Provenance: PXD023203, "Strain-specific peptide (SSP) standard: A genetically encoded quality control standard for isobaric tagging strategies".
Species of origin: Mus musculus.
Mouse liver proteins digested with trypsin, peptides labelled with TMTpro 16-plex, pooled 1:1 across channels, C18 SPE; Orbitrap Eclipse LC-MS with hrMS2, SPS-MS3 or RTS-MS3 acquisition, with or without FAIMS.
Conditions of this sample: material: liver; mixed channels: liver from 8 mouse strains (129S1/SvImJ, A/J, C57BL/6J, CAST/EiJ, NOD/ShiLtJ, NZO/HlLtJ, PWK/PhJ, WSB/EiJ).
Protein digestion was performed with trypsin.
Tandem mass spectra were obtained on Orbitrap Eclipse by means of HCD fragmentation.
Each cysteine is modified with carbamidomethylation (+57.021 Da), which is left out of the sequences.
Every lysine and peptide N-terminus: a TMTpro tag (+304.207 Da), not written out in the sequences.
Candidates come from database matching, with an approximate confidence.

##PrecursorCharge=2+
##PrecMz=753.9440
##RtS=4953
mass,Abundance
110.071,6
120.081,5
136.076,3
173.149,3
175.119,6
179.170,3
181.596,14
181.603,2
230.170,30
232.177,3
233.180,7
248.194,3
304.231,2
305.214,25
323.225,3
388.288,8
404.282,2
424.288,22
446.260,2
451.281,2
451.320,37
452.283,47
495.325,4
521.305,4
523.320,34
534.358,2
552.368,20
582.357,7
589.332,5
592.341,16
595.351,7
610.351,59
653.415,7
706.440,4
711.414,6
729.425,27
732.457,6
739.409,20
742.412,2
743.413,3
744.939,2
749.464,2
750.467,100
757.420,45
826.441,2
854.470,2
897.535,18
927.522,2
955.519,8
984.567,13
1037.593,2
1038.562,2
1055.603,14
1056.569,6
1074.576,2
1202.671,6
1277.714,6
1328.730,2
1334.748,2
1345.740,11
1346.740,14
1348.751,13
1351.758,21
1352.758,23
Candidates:
1. FASFPTTK (prob. 0.99)
Modifications: only the fixed ones; Molecular formula: C59[13C]14H113N11[15N]4O18; Precursor mass error: -0.3 ppm; Share of listed intensity explained: 70%; Backbone bonds with an ion: 7 of 7; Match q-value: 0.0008; Neutral mass: 1505.873 Da; Cleavage: one end was not made by the enzyme; Residues the ladder does not order: none
Fragment ions: F immonium (120.081), whole tag (305.214), a1 (424.288), y1 (451.320), b1 (452.283), a2 (495.325), b2 (523.320), y2-H2O (534.358), y2 (552.368), a3 (582.357), b3-H2O (592.341), b3 (610.351), y3 (653.415), a4 (729.425), y4-H2O (732.457), b4-H2O (739.409), precursor-H2O²⁺ (744.939), y4 (750.467), b4 (757.420), b5 (854.470), y5 (897.535), a6 (927.522), b6 (955.519), y6 (984.567), y7-H2O (1037.593), b7-H2O (1038.562), y7 (1055.603), b7 (1056.569)